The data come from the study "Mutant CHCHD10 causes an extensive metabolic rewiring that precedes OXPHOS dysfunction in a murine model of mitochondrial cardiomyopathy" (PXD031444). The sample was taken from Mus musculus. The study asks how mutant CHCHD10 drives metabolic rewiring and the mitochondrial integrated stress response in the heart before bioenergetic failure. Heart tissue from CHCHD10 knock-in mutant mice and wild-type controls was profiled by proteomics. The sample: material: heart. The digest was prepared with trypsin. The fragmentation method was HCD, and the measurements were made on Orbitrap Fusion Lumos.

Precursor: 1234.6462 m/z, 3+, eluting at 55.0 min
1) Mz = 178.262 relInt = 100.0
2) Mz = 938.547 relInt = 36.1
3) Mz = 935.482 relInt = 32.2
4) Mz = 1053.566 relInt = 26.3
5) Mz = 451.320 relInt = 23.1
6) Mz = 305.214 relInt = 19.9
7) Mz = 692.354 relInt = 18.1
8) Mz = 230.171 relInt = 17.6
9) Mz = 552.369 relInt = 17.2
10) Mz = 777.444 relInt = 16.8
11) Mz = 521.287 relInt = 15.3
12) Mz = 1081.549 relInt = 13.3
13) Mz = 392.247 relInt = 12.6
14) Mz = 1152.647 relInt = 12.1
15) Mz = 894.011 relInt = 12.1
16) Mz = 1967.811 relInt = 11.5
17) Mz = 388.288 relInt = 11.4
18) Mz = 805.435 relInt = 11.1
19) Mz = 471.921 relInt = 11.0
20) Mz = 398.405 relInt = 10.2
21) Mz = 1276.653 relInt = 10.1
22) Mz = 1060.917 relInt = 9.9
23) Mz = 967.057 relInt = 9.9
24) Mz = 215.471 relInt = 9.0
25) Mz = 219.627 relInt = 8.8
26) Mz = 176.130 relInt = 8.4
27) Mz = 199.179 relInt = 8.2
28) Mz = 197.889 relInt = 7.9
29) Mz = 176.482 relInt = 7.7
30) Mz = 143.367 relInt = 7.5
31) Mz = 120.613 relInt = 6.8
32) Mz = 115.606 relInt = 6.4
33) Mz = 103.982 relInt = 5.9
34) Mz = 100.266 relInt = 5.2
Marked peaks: 451.320 y1; 552.369 y2; 938.547 y6; 1053.566 y7; 1152.647 y8; 894.011 y11++; 392.247 b1; 521.287 b2; 692.354 b4; 805.435 b5; 1081.549 b7; 777.444 a5; 305.214 tag ion
Plausible peptides:
1. [+304.2071]-SENGLEFTSSGSANTETTK[+304.2071]VN[+0.9840]GSLETK[+304.2071] 90%
Modified residues: a TMTpro tag on the N-terminus, a TMTpro tag on K19, deamidation on N21 and a TMTpro tag on K27 | Chemical formula: C138[13C]21H260N34[15N]6O59 | Precursor error: +1.8 ppm | Intensity explained: 43% | Protein match: Non-selective voltage-gated ion channel VDAC1 (Vdac1, Q60932) | Residues: 48-74 | Taxon: Mus musculus | Residues whose order the peaks leave open: N3-G4, E6-F7, T8-E16, T17-K19, G22-E25